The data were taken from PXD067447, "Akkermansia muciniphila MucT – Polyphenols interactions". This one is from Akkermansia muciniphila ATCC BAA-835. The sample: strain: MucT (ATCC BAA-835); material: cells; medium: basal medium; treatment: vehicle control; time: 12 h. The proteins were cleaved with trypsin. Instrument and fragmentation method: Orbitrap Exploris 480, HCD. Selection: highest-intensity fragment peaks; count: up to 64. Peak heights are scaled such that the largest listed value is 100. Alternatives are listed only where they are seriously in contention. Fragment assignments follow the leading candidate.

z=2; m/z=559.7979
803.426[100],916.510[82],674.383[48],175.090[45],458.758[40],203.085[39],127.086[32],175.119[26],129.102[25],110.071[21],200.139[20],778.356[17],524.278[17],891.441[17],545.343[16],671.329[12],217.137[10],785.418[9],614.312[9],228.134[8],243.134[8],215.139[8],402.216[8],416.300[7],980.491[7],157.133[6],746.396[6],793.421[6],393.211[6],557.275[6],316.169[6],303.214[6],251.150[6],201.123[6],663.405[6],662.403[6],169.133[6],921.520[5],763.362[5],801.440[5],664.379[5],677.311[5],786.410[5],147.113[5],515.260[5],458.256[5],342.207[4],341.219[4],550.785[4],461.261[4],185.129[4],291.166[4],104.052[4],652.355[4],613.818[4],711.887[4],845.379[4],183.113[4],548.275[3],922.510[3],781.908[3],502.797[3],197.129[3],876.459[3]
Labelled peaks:
y1 +R 175.119
y2 +K 303.214
y3 +L 416.300
y4 +E 545.343
y5 +E 674.383
y6 +E 803.426
y6^2 402.216
y7 +I 916.510
y7^2 458.758
y8^2 +M 524.278
b2 +AM 203.085
b3 +I 316.169
y6-H2O 785.418
y6-H2O^2 393.211
a2 175.090
internal IE-CO 215.139
internal IE 243.134
Imm-M 104.052
Proposed peptide: AMIEEELKR
Probability: 99%
Mods: none; Monoisotopic mass: 1117.5801 Da; Mass error: +1.0 ppm; Explained intensity: 58%; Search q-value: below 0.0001; Organism: Akkermansia muciniphila; Measured neutral mass: 1117.581 Da